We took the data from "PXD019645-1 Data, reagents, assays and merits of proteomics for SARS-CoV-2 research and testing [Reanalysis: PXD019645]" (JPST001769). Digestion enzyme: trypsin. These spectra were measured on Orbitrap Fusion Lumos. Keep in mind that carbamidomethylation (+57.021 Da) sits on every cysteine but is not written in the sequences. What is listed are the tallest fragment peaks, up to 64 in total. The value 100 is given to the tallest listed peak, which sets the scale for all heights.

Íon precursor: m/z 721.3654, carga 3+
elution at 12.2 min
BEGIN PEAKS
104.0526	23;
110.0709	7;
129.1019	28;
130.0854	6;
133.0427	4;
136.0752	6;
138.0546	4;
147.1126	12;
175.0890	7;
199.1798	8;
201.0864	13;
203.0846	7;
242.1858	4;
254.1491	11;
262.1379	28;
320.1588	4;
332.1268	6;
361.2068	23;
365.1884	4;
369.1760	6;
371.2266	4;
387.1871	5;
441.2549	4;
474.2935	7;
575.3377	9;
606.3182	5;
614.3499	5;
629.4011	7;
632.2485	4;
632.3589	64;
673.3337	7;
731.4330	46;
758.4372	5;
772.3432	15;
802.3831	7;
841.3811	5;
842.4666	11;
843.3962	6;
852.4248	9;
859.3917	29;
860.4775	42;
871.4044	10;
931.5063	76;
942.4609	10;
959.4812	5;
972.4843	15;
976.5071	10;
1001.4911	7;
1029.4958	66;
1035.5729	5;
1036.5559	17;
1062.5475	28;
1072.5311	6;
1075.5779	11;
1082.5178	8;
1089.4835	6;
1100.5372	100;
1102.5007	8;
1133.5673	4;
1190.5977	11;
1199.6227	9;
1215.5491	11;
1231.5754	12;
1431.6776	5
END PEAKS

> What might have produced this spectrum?
KLVCGDEGLGAMAEVGTIVDK
Probability: 99%
Alternative assignments: n/a

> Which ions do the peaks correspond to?
Imm-M 104.0526; y1-H2O 129.1019; y1-NH3 130.0854; Imm-C(cam) 133.0427; y1 147.1126; internal AM-CO 175.0890; internal AE 201.0864; internal AM 203.0846; b2 242.1858; y2 262.1379; internal MAE 332.1268; y3 361.2068; internal VGTI 371.2266; internal EVGT 387.1871; y4 474.2935; y5 575.3377; y6-H2O 614.3499; y6 632.3589; b6 673.3337; y7 731.4330; b7 802.3831; b8-H2O 841.3811; y8-H2O 842.4666; b8 859.3917; y8 860.4775; y9 931.5063; b19-NH3 2+ 942.4609; b9 972.4843; b10 1029.4958; y10 1062.5475; b11-H2O 1082.5178; b11 1100.5372; y11 1133.5673; y12 1190.5977; b12 1231.5754; b14 1431.6776